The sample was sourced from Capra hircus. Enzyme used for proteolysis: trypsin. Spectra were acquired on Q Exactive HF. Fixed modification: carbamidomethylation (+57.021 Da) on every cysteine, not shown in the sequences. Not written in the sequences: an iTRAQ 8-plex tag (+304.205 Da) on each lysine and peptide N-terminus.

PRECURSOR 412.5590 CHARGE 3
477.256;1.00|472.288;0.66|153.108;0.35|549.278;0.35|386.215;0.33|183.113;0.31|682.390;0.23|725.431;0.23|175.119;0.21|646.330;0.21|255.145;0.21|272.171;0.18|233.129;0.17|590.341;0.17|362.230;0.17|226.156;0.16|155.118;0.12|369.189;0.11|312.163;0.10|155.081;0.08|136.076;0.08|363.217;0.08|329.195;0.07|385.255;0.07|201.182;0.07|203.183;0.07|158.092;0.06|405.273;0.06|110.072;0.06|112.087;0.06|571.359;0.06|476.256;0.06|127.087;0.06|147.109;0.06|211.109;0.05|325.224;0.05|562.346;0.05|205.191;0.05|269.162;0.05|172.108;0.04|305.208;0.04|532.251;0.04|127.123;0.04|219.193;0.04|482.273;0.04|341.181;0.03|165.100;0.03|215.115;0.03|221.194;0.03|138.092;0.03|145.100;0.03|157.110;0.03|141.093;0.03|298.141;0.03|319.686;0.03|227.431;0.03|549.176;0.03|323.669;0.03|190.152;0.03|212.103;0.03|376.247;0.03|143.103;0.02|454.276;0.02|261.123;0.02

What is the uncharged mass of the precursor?
In daltons, 1234.655, from (m/z − 1.00728) × 3.

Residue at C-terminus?
R, arginine.

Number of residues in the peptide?
9 amino acid residues.

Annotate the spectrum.
477.256 is b2, 549.278 is y5, 386.215 is y4, 175.119 is y1, 646.330 is y6, 233.129 is internal PY-CO, 590.341 is b3, 362.230 is b1, 369.189 is y4-NH3, 312.163 is y3-NH3, 155.081 is internal GP, 136.076 is imm(Y), 329.195 is y3, 158.092 is y1-NH3, 112.087 is imm(R-NH3), 127.087 is internal GP-CO, 562.346 is a3, 532.251 is y5-NH3, 165.100 is y3^2+, 215.115 is y2-NH3, 157.110 is y1-H2O, 323.669 is y6^2+, 212.103 is internal GPG, 261.123 is internal PY

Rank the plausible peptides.
GDLPYGPGR
Reliability: 0.99
Lower-ranked matches: nothing close

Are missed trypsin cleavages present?
Count: 0.

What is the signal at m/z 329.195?
Assignment for m/z 329.195: y3, i.e. the last 3 residues (PGR), charge 1+.

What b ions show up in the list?
b1, b2 and b3.

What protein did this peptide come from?
Growth arrest specific 1 (GAS1, A0A452DUH3), residues 311 to 319.